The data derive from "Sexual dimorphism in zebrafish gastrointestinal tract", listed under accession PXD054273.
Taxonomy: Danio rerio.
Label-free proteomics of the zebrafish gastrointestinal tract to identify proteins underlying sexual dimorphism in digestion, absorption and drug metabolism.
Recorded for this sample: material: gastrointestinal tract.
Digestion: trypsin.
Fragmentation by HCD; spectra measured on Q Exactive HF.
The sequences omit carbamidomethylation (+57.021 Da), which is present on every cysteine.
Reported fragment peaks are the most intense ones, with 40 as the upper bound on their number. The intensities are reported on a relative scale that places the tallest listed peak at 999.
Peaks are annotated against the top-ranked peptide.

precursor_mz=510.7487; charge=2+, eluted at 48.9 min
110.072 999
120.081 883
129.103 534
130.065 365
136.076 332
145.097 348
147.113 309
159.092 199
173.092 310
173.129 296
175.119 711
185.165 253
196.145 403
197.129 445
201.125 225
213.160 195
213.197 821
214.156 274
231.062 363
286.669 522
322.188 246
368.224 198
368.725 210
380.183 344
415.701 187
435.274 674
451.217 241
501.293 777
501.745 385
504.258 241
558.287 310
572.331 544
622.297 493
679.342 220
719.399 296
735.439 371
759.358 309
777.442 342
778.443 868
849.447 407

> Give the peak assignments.
y1 +R 175.119 | y2 +F 322.188 | y3 +I 435.274 | y4 +H 572.331 | y4^2 286.669 | y5 +F 719.399 | b2 +DD 231.062 | precursor-H2O^2 501.745 | Imm-H 110.072 | Imm-F 120.081

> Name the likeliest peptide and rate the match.
DDAFHIFR 99%

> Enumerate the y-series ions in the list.
y1, y2, y3, y4 and y5.

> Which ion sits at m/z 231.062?
m/z 231.062, ion b2, the first 2 residues (DD), charge 1+.

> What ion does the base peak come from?
The signal at m/z 110.072 is annotated Imm-H: the immonium ion of histidine.